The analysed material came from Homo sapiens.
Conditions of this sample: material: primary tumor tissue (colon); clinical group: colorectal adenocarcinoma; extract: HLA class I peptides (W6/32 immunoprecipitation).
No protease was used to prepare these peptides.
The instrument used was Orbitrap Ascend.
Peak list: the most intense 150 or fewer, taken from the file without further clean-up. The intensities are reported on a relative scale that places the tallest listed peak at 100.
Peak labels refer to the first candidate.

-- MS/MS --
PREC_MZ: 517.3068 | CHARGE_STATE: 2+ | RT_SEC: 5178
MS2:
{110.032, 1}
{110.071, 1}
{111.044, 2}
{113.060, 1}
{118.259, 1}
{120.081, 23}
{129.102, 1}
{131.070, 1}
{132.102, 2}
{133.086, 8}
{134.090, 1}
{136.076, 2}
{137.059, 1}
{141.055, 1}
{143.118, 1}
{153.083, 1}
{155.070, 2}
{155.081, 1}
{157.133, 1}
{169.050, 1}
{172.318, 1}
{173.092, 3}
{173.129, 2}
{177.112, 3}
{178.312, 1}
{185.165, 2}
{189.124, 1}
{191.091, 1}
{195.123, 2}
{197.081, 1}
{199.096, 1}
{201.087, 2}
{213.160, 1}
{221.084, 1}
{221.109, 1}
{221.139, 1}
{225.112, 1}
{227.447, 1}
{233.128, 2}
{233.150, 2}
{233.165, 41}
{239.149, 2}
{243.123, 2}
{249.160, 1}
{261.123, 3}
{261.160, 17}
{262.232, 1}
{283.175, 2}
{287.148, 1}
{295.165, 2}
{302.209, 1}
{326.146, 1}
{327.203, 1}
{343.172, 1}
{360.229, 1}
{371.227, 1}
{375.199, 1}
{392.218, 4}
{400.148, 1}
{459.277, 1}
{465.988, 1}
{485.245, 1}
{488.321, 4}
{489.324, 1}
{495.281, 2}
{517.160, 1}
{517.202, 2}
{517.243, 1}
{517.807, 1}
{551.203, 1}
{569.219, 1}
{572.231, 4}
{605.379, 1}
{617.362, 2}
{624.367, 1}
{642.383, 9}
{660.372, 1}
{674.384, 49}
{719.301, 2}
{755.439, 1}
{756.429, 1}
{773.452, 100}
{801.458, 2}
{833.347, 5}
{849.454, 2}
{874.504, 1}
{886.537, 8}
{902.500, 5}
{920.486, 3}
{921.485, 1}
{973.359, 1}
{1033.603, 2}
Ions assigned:
- y1 +L, 132.102
- y2 +T, 233.150
- y4 +RV, 488.321
- y5 +E, 617.362
- y6 +G, 674.384
- y7 +V, 773.452
- y8 +L, 886.537
- b2 +FL, 261.160
- b3 +V, 360.229
- b7, 801.458
- y7-H2O, 755.439
- y7-NH3, 756.429
- a2, 233.165
- p, 1033.603
- internal LV-CO, 185.165
- internal LV, 213.160
- internal GER, 343.172
- imm(F), 120.081
- y4 isotope, 489.324
Candidate: FLVGERVTL, firm, 99%
Modifications: none | Formula: C48H80N12O13 | Backbone bonds with an ion: 7 of 8 | Residues whose order the peaks leave open: R6-V7